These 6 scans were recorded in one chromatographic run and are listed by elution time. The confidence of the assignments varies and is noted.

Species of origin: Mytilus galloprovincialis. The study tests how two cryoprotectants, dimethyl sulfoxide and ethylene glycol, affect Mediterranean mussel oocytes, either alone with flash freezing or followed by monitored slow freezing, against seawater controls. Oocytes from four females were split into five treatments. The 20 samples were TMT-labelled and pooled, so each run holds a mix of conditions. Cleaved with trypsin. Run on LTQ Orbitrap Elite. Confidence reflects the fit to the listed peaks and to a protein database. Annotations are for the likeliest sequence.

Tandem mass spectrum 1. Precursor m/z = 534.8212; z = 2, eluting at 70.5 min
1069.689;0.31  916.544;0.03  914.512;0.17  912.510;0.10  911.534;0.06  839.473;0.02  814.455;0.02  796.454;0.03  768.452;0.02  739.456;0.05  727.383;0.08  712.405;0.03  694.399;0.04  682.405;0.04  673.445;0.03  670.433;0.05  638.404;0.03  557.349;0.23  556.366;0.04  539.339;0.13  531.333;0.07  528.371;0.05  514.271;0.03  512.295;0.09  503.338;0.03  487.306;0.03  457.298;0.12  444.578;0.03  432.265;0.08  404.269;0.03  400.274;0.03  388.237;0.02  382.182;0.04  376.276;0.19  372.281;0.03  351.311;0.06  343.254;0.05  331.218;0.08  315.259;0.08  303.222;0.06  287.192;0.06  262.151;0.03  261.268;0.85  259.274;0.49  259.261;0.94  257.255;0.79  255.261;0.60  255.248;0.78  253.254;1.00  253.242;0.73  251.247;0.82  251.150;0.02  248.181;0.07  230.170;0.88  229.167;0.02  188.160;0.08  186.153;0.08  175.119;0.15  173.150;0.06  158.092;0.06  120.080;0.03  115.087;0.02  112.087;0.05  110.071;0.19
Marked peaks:
175.119  y1 +R
262.151  y2 +S
512.295  y4 +LH
343.254  b1 +[TMT6plex]-I
557.349  b3 +VD
670.433  b4 +L
158.092  y1-17
382.182  y3-17
539.339  b3-18
315.259  a1
110.071  Imm-H
112.087  Imm-R-17
230.170  intact tag
Peptide call: [TMT6plex]-IVDLHSR
Assignment confidence: leaning, 70%
Other contenders: something else (doubtful, 30%)

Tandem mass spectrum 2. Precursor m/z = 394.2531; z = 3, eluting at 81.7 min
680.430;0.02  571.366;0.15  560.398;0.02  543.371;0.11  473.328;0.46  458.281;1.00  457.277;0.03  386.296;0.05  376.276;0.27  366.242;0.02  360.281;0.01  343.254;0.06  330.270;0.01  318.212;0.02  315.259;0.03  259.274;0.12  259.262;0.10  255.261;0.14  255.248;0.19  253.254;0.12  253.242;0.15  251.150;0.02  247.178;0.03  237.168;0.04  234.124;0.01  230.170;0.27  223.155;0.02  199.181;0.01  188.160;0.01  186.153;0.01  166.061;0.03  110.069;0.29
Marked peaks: nothing assigned
Peptide call: no reliable match

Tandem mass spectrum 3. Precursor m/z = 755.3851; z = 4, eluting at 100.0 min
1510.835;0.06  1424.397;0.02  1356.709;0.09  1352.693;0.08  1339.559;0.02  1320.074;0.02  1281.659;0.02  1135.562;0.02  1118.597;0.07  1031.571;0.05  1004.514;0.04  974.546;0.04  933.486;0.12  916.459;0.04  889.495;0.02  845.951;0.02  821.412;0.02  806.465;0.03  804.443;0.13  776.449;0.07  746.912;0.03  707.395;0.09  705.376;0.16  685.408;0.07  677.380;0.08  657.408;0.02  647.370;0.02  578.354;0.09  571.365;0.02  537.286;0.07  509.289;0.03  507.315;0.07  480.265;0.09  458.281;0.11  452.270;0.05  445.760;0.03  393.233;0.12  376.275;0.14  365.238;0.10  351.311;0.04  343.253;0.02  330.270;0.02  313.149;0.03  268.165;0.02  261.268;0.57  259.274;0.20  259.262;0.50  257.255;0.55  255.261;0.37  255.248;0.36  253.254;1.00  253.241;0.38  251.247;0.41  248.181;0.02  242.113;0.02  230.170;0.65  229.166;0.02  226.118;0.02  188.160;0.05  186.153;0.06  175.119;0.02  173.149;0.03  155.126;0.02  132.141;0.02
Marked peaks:
376.275  y1 +K[TMT6plex]
452.270  y5^2
509.289  y6^2 +N
1118.597  y7 +T
1281.659  y8 +Y
458.281  b2 +[TMT6plex]-DL
230.170  intact tag
Peptide call: [TMT6plex]-DLWC[Carbamidomethyl]K[TMT6plex]NQSSC[Carbamidomethyl]YTNNYHLK[TMT6plex]
Assignment confidence: leaning, 65%
Other contenders: something else (doubtful, 35%)
Likely also present: [TMT6plex]-YSGPAVEAMK[TMT6plex] (2+), giving b2 480.265, y2 507.315, b3 537.286, y3 578.354, b5 705.376, y4 707.395, b6 804.443, y5 806.465, b7 933.486, y7 974.546, y8 1031.571, b9 1135.562

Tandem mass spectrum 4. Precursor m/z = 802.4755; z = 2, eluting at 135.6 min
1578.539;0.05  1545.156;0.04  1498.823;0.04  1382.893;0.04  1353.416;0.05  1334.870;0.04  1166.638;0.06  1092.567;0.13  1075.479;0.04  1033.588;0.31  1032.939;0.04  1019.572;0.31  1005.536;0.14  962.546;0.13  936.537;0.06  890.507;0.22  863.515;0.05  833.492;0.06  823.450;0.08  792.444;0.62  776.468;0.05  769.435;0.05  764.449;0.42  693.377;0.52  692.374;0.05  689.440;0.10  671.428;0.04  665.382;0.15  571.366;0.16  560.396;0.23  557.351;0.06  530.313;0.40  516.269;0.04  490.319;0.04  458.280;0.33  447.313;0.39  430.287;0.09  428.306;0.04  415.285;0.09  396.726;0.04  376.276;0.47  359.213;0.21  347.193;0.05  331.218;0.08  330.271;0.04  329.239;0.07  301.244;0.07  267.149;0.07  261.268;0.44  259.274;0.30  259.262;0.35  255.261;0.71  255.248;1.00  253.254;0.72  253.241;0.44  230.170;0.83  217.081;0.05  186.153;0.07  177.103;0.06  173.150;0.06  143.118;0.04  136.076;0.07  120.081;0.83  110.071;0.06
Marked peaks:
376.276  y1 +K[TMT6plex]
490.319  y2 +N
823.450  y5 +GFE
936.537  y6 +L
1033.588  y7 +P
359.213  b1 +[TMT6plex]-E
458.280  b2 +V
571.366  b3 +I
331.218  a1
430.287  a2
120.081  Imm-F
230.170  intact tag
Peptide call: [TMT6plex]-EVIPLGFENK[TMT6plex]
Assignment confidence: fairly confident, 90%
Precursor mass error: -1.4 ppm | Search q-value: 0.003 | From protein: Cytoskeleton-associated protein 5 (MGAL_10B012243, A0A8B6FPD4)

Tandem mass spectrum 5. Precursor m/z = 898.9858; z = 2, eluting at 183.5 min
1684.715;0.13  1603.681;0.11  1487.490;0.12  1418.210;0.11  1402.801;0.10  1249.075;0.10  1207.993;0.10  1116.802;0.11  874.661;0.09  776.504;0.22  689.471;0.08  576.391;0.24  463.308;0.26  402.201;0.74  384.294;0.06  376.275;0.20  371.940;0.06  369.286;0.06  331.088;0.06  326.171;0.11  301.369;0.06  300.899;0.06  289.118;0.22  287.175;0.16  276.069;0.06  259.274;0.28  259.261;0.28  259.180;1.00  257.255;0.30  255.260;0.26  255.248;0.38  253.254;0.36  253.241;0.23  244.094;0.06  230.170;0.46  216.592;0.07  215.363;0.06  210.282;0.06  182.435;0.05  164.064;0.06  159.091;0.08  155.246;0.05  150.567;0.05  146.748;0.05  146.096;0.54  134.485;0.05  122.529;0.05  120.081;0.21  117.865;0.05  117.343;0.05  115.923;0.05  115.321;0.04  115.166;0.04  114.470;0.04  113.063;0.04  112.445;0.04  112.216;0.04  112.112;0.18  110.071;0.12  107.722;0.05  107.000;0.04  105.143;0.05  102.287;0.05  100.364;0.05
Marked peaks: nothing assigned
Peptide call: no peptide assigned

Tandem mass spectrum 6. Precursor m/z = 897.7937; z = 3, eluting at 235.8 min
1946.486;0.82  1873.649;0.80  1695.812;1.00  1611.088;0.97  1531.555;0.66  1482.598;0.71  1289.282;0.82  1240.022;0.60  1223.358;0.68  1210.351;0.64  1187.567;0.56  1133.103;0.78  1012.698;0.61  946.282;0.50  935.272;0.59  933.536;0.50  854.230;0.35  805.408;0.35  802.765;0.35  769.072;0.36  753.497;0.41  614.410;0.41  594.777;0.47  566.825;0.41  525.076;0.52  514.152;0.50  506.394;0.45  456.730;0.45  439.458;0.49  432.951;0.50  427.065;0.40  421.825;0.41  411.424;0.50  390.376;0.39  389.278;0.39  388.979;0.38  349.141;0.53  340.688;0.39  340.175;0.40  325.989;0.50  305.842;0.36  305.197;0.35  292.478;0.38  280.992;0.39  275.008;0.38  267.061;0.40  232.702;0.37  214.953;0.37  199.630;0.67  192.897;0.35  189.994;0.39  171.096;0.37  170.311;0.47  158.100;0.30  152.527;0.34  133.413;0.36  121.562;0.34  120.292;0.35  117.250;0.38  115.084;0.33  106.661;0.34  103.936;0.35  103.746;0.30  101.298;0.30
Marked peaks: nothing assigned
Peptide call: not identified